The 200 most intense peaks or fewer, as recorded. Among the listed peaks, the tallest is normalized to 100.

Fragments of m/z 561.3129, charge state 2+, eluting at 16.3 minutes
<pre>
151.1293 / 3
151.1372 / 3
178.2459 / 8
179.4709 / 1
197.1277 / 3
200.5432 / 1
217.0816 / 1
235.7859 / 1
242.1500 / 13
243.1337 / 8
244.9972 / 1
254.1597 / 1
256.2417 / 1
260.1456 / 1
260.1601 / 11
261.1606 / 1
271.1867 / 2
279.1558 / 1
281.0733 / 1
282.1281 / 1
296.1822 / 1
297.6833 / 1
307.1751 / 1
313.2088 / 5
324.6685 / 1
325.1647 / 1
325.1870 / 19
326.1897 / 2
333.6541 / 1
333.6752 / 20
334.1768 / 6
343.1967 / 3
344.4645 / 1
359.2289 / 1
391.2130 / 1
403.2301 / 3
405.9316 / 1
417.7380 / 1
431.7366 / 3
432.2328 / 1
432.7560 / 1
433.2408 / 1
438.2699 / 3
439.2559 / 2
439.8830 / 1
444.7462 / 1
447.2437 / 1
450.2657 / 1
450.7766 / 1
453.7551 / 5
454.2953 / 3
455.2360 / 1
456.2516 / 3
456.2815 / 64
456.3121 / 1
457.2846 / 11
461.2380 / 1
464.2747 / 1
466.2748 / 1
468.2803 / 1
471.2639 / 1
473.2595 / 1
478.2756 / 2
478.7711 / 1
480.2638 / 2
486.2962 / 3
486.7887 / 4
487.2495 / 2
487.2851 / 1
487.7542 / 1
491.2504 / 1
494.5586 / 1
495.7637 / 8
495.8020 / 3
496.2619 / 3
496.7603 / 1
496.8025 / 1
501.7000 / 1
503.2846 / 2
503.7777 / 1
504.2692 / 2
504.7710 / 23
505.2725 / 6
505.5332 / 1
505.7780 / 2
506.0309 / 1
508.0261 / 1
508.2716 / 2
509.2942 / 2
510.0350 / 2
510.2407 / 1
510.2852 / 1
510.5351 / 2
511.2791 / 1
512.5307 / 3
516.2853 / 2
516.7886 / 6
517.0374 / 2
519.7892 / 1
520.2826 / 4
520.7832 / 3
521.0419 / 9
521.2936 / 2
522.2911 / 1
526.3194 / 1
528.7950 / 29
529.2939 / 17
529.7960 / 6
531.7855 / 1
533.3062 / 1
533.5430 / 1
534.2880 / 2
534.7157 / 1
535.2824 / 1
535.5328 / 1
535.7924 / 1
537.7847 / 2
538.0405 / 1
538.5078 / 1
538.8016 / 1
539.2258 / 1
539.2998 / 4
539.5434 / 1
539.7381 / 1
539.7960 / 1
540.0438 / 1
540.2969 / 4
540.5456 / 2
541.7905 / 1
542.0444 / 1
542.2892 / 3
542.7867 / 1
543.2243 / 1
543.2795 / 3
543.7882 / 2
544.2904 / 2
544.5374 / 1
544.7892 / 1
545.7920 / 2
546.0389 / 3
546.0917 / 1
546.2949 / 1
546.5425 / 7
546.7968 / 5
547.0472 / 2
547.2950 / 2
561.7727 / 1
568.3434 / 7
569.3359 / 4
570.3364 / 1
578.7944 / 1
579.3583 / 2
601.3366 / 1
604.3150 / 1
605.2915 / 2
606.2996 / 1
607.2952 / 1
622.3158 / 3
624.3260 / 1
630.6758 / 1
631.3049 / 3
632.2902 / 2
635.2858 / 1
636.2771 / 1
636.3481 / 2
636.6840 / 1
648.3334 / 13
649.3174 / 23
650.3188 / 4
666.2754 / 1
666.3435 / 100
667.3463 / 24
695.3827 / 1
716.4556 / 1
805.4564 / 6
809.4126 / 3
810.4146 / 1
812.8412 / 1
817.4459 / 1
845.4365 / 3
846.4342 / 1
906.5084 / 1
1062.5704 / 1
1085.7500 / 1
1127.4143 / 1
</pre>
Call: RRHTDPVQL - confident, 99%
Elemental formula: C47H80N18O14
Explained intensity: 52%
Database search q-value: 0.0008
From protein: GRB2-related adapter protein 2 (GRAP2, O75791)
Residues: 259-267
Taxon: Homo sapiens
Fragment matches:
- int PV, 197.1277
- int TD, 217.0816
- y2-H2O, 242.1500
- y2-NH3, 243.1337
- y2, 260.1601
- y2 isotope, 261.1606
- b2-NH3, 296.1822
- b2, 313.2088
- b5-H2O^2+, 324.6685
- b5-NH3^2+, 325.1647
- int PVQ, 325.1870
- int PVQ isotope, 326.1897
- b5^2+, 333.6752
- b5^2+ isotope, 334.1768
- y3, 359.2289
- b7^2+, 431.7366
- b3-NH3, 433.2408
- y4-H2O, 438.2699
- y4-NH3, 439.2559
- b3, 450.2657
- y4, 456.2815
- y4 isotope, 457.2846
- b8-NH3^2+, 487.2495
- b8-NH3^2+ isotope, 487.7542
- b8^2+, 495.7637
- b8^2+ isotope, 496.2619
- b8^2+ 2nd isotope, 496.7603
- int RHTD, 510.2407
- b4-H2O, 533.3062
- b4-NH3, 534.2880
- b5-H2O, 648.3334
- b5-NH3, 649.3174
- b5-NH3 isotope, 650.3188
- b5, 666.3435
- b5 isotope, 667.3463
- y7, 809.4126
- y7 isotope, 810.4146
- b7-NH3, 845.4365
- b7-NH3 isotope, 846.4342

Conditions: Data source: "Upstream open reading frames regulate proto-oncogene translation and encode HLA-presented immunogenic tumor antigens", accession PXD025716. The origin of the sample is Homo sapiens. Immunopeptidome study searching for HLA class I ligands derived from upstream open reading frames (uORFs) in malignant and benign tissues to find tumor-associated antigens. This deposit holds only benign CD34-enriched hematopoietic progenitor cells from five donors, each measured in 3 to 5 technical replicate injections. Sample conditions: material: CD34-enriched hematopoietic progenitor cells from mobilized blood; clinical group: benign (no hematological malignancy); extract: HLA class I peptides (W6/32 immunoaffinity); method: nano-LC-MS/MS, Orbitrap Fusion Lumos, CID, positive. The peptides went into the measurement without being digested by a protease. How were the ions fragmented? By CID.